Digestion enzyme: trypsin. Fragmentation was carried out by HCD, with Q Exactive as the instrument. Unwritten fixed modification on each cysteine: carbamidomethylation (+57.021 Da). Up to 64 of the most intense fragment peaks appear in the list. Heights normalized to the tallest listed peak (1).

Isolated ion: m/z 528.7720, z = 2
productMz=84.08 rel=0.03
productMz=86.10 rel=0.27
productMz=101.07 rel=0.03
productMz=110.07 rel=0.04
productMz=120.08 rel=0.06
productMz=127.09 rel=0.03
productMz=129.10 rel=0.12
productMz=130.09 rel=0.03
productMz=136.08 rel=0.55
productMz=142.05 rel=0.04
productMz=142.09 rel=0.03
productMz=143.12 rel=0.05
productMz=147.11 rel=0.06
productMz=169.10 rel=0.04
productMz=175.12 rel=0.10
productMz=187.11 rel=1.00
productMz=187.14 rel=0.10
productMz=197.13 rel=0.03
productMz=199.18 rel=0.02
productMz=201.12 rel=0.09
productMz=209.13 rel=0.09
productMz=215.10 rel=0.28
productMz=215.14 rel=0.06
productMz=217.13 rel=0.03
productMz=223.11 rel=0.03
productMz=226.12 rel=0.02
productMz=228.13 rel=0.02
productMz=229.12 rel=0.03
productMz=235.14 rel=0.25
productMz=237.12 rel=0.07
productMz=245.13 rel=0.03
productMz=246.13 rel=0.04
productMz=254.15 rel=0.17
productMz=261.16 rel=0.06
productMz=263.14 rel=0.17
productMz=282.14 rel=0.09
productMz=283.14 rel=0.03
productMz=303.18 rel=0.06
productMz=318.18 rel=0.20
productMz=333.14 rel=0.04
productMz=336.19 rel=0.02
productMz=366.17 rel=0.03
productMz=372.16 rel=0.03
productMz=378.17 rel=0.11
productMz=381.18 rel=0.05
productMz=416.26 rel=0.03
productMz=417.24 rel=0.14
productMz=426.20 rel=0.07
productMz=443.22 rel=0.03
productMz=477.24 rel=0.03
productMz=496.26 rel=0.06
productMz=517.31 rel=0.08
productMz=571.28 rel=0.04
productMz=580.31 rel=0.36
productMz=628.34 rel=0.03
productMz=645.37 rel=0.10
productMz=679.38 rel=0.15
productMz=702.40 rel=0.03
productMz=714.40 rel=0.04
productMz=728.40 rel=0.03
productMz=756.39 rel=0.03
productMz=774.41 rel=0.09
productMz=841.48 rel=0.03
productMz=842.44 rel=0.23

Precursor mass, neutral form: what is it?
The neutral mass is 1055.529 Da, from (m/z − 1.00728) × 2.

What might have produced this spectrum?
DVYVYVGNK 99%

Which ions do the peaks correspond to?
| m/z | ion |
|---|---|
| 84.08 | imm. K-NH3 |
| 129.10 | y1-H2O |
| 130.09 | y1-NH3 |
| 136.08 | imm. Y |
| 147.11 | y1 |
| 187.11 | a2 |
| 209.13 | y4++ |
| 215.10 | b2 |
| 235.14 | int(VY-CO) |
| 261.16 | y2 |
| 263.14 | int(VY) |
| 282.14 | y5-NH3++ |
| 318.18 | y3 |
| 378.17 | b3 |
| 417.24 | y4 |
| 426.20 | int(YVY) |
| 477.24 | b4 |
| 580.31 | y5 |
| 679.38 | y6 |
| 842.44 | y7 |

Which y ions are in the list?
y1, y2, y3, y4, y5, y6 and y7.